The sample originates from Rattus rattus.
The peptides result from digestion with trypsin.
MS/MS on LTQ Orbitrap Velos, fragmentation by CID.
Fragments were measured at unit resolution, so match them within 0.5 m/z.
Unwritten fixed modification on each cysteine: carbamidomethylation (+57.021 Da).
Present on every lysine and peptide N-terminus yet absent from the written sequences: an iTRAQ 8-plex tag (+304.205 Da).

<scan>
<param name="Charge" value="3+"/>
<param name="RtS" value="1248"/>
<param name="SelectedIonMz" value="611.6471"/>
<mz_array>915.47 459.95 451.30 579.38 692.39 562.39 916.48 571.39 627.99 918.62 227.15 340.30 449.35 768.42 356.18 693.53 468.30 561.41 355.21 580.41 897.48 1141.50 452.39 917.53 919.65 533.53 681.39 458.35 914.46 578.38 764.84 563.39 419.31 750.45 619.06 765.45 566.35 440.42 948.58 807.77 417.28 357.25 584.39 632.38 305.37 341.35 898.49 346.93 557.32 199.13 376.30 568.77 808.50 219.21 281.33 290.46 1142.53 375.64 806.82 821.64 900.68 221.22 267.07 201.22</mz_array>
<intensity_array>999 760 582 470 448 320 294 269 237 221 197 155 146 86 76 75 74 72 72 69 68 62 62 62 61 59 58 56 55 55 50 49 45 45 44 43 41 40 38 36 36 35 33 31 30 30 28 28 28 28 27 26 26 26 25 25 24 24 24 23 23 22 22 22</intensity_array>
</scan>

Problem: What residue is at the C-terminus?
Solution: Lysine (K)

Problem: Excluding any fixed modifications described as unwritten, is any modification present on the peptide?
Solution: Yes. On the peptide: oxidation on M2 and oxidation on M5.

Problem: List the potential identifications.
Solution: NM[Oxidation]DSM[Oxidation]PELQK, probability 0.99

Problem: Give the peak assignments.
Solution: y_1 451.30, y_2 579.38, y_3 692.39, y_4 821.64, y_5 918.62, y_5++ 459.95, y_6++ 533.53, b_1 419.31, b_2 566.35, b_3 681.39, b_4 768.42, b_5 915.47, b_5++ 458.35, b_7 1141.50, b_7++ 571.39, b_8++ 627.99, y_2-H2O 561.41, b_4-H2O 750.45, b_5-H2O++ 449.35, b_7-H2O++ or y_2-NH3 562.39, y_1 isotope 452.39, y_2 isotope 580.41, y_3 isotope 693.53, b_5 isotope 916.48, y_5 isotope 919.65, b_7 isotope 1142.53